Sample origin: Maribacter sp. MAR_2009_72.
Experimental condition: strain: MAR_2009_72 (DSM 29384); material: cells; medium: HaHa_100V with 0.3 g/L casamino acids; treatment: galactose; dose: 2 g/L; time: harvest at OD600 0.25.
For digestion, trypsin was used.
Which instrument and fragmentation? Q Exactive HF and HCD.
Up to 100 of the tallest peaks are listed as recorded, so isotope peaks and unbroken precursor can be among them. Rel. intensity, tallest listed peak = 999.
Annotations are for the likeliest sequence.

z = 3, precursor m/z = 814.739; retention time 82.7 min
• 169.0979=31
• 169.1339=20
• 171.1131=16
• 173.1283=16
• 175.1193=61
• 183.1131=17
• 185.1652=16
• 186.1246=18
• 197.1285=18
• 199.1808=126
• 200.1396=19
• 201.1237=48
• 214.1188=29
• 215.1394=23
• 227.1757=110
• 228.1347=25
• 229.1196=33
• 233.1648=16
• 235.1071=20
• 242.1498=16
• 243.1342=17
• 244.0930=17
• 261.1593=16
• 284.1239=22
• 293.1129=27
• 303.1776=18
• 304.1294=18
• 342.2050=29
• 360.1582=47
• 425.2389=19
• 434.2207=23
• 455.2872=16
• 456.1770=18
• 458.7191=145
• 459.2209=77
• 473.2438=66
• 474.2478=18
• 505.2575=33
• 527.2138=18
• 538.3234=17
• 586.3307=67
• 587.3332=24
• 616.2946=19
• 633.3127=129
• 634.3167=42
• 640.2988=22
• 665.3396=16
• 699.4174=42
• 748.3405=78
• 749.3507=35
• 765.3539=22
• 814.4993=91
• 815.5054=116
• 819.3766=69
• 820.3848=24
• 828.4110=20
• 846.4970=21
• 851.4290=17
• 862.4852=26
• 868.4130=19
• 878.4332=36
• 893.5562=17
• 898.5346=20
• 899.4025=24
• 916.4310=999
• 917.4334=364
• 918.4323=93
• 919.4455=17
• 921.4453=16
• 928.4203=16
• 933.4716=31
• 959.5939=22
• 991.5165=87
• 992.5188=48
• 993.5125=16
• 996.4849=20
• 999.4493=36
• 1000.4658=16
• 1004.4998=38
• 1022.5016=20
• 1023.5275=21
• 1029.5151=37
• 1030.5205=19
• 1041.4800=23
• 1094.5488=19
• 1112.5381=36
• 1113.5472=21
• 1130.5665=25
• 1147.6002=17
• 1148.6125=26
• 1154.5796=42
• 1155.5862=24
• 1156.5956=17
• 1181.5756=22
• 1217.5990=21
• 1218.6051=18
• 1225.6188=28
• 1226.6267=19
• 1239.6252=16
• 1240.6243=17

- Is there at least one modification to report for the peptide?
  None to report.

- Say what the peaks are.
  175.1193: y1 +R; 303.1776: y2 +Q; 434.2207: y3 +M; 505.2575: y4 +A; 633.3127: y5 +Q; 748.3405: y6 +D; 819.3766: y7 +A; 916.4310: y8 +P; 458.7191: y8++; 1029.5151: y9 +I; 1130.5665: y10 +T; 1217.5990: y11 +S; 227.1757: b2 +LL; 473.2438: b4 +MD; 586.3307: b5 +I; 699.4174: b6 +I; 862.4852: b7 +Y; 991.5165: b8 +E; 1154.5796: b9 +Y; 1225.6188: b10 +A; 616.2946: y5-NH3; 899.4025: y8-NH3; 199.1808: a2; 169.0979: int. PA; 197.1285: int. TI-H2O; 201.1237: int. DI-CO; 215.1394: int. TI; 229.1196: int. DI; 235.1071: int. YA; 244.0930: int. DQ; 284.1239: int. PAD; 293.1129: int. YE; 342.2050: int. DII; 360.1582: int. LMD; 456.1770: int. YEY; 527.2138: int. YEYA; 459.2209: y8++ 13C; 474.2478: b4 13C; 587.3332: b5 13C; 634.3167: y5 13C; 749.3507: y6 13C; 820.3848: y7 13C; 917.4334: y8 13C; 918.4323: y8 13C2; 992.5188: b8 13C; 1030.5205: y9 13C; 1155.5862: b9 13C; 1156.5956: b9 13C2; 1218.6051: y11 13C; 1226.6267: b10 13C

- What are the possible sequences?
  LLMDIIYEYASTIPADQAMQR, confident

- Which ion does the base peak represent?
  That peak, m/z 916.4310, is y8: the last 8 residues (PADQAMQR), charge 1+.

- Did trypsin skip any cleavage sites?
  Missed sites: 0.